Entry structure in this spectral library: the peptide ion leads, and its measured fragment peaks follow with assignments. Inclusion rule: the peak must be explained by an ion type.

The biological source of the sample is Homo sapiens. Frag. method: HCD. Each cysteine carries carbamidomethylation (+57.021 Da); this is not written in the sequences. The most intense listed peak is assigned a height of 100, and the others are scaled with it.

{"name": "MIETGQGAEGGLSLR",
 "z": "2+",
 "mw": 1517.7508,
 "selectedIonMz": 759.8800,
 "masses": [175.119,215.139,217.137,226.083,243.135,244.093,245.132,374.175,375.236,514.233,602.364,731.404,802.437,859.463,987.526,1044.543,1145.591,1256.616,1274.640],
 "heights": [13,6,100,5,6,5,34,15,14,5,47,27,18,72,19,52,47,13,45],
 "assignment": ["y1","internal IE-CO","a2","internal EGG-H2O","internal IE","internal EGG","b2","b3","y3","b5-H2O","y6","y7","y8","y9","y10","y11","y12","y13-H2O","y13"]}
Certainty: probable, 90%

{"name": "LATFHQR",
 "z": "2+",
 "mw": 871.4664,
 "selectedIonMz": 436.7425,
 "masses": [110.072,120.081,157.134,173.093,175.120,185.129,221.129,249.124,266.126,268.166,285.136,286.178,294.157,303.179,335.676,344.681,371.194,380.200,386.183,415.235,423.211,427.736,440.238,587.307,670.344,671.330,688.355,698.358,741.381,759.392],
 "heights": [5,3,40,4,12,35,13,3,2,7,2,11,13,22,22,58,16,46,3,2,3,24,53,45,3,5,100,2,6,37],
 "assignment": ["imm. H","imm. F","a2","internal AT","y1","b2","internal TF-CO","internal TF","internal HQ","b3-H2O","internal FH","b3","y4²⁺","y2","y5-H2O²⁺","y5²⁺","y6-H2O²⁺","y6²⁺","internal TFH","b4-H2O","y3-NH3","precursor-H2O²⁺","y3","y4","y5-H2O","y5-NH3","y5","b6","y6-H2O","y6"]}
Certainty: confident, 99%

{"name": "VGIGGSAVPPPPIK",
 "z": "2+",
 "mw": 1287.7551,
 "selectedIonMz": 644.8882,
 "masses": [129.103,147.114,157.098,195.114,211.146,273.121,308.199,357.253,436.295,454.306,502.305,524.286,551.359,623.357,648.412,747.479,818.520,905.557,962.567,1019.595],
 "heights": [6,4,3,4,4,3,4,10,9,42,5,13,26,8,100,8,3,4,6,16],
 "assignment": ["a2","y1","b2","internal PP","internal PI","internal GGSA","internal PPI","y3","y4-H2O","y4","internal PPPPI","b7-H2O","y5","b8-H2O","y6","y7","y8","y9","y10","y11"]}
Certainty: confident, 99%

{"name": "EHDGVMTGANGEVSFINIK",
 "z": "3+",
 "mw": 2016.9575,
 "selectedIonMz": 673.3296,
 "masses": [120.081,129.103,147.113,187.072,200.140,228.135,267.111,301.114,374.241,487.326,520.213,526.218,535.225,538.233,591.240,634.398,669.268,721.428,770.322,809.326,820.496,827.341,898.381,949.535,1006.563,1012.410,1120.609,1198.485],
 "heights": [16,5,14,10,17,13,6,13,24,19,5,6,13,23,6,24,21,100,13,10,66,16,15,12,26,8,9,15],
 "assignment": ["imm. F","y1-H2O","y1","internal GE","internal IN-CO","internal IN","b2","internal NGE","y3","y4","b5-H2O","b11-H2O²⁺","b11²⁺","b5","b12-NH3²⁺","y5","b6","y6","b7","b8-H2O","y7","b8","b9","y8","y9","b10","y10","b12"]}
Certainty: confident, 99%

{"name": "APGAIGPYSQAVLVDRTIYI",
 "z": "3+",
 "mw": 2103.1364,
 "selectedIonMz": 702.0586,
 "masses": [132.103,136.076,155.082,226.119,269.162,295.166,297.157,339.204,382.247,410.242,467.262,727.378,780.427,848.959,879.501,942.470,992.583,1013.506,1091.650],
 "heights": [21,100,7,20,8,48,17,8,15,18,10,15,20,7,35,10,32,15,7],
 "assignment": ["y1","imm. Y","internal PG","b3","a4","y2","b4","internal PGAI","a5","b5","b6","b8","y6","b17²⁺","y7","b10","y8","b11","y9"]}
Certainty: confident, 99%